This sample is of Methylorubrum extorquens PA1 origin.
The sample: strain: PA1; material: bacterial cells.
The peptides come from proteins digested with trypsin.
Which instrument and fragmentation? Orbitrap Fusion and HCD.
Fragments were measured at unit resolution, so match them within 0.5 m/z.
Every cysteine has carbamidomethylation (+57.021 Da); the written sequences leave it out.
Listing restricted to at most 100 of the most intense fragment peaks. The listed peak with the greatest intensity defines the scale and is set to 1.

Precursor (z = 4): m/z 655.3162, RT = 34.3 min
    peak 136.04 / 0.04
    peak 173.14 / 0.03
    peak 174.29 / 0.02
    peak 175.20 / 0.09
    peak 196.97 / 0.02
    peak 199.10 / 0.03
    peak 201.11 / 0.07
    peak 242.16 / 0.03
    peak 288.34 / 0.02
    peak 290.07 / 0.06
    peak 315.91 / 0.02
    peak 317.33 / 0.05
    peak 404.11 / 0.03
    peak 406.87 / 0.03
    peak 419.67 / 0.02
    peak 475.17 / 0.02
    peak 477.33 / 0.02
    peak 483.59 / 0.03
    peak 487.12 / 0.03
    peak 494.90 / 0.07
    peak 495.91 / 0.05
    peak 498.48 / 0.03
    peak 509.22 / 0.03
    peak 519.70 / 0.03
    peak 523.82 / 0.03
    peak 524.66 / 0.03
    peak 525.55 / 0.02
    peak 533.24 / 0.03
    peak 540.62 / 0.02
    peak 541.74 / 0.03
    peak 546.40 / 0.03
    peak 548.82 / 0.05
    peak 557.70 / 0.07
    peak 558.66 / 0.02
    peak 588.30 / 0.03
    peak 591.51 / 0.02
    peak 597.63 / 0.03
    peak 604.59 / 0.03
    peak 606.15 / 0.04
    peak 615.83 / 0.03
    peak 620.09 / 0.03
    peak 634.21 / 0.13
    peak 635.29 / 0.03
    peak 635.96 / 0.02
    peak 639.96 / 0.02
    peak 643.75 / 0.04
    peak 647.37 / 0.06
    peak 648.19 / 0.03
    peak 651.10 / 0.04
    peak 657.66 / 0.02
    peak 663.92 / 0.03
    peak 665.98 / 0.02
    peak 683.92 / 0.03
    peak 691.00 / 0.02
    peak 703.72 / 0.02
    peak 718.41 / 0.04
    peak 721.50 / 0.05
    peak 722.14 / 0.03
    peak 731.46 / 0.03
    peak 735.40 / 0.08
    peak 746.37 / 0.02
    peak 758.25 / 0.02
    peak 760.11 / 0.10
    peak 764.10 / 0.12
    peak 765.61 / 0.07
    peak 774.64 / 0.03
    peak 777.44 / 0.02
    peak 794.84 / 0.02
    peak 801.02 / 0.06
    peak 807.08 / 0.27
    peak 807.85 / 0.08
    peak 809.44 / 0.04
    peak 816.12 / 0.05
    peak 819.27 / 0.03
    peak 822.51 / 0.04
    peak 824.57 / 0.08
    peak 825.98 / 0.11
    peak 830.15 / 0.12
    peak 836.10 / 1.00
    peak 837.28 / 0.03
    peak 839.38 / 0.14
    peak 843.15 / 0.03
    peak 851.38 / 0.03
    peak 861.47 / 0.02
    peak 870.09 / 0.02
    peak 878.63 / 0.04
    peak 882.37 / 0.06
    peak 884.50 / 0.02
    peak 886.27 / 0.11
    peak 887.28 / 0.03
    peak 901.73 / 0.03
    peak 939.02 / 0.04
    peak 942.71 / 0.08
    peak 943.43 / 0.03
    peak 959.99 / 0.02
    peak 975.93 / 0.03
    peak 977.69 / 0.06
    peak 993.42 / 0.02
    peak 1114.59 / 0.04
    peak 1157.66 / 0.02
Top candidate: LSEQQRGGDEGTRLDQLTTENDR
Assignment confidence: firm, 99%
Formula: C103H172N36O44
Monoisotopic mass: 2617.2328 Da
Mass error: +1.1 ppm
Backbone bonds with an ion: 11 of 22
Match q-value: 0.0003
Precursor neutral mass: 2617.236 Da
Residues whose order the peaks leave open: E3-E10, T12-Q16
Fragment ions: 836.10 -> y22³⁺ | 807.08 -> y21³⁺ | 839.38 -> b8-NH3 | 634.21 -> y5 | 764.10 -> y20³⁺ or b14²⁺ | 886.27 -> b16²⁺ | 760.11 -> y13²⁺ | 175.20 -> y1 | 735.40 -> y6 | 201.11 -> b2 | 290.07 -> y2 | 533.24 -> y4 | 404.11 -> y3 | 635.29 -> y5+i | 173.14 -> a2 | 1157.66 -> b11